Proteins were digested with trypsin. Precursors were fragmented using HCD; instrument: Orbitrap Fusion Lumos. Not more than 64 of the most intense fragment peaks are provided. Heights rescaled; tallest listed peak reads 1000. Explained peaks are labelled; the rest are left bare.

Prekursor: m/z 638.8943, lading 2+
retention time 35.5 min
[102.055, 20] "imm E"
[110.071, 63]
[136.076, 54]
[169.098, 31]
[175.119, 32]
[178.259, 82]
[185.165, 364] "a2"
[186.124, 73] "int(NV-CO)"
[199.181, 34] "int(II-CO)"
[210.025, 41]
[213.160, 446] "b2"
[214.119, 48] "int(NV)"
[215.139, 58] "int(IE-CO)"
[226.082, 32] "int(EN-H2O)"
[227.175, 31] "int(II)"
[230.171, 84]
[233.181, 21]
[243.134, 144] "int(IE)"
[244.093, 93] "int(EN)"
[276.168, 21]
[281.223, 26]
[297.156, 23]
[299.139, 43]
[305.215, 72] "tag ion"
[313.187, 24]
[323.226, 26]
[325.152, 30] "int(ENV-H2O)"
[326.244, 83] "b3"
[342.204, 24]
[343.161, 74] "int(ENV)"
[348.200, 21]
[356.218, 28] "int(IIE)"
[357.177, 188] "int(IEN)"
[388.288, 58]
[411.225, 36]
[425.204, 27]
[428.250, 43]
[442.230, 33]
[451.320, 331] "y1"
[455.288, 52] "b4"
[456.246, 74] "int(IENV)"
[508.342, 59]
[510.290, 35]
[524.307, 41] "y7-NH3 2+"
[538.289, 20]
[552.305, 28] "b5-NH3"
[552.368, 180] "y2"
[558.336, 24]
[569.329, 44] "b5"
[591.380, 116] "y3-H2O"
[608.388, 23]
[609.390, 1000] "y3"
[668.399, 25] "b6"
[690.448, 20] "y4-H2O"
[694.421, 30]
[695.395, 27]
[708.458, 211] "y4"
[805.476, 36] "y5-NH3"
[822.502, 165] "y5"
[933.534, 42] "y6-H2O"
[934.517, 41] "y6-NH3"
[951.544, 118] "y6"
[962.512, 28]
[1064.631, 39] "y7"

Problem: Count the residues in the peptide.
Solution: The peptide is 9 residues long.

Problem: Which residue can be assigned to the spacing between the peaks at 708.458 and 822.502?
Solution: That is a gap of 114.044, so it matches asparagine (N) (residue mass 114.043).

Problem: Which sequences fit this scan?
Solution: VIIENVGTK(+304.21)
Reliability: very strong
Other candidates: none in contention

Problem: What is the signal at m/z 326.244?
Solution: The peak at m/z 326.244 is the ion b3, which here means the first 3 residues (VII), charge 1+.

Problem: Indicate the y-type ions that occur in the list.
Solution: y1, y2, y3, y4, y5, y6 and y7.

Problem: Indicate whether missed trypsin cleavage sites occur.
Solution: None.

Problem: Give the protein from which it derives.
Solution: Titin (Ttn, A2ASS6), residues 16939 to 16947.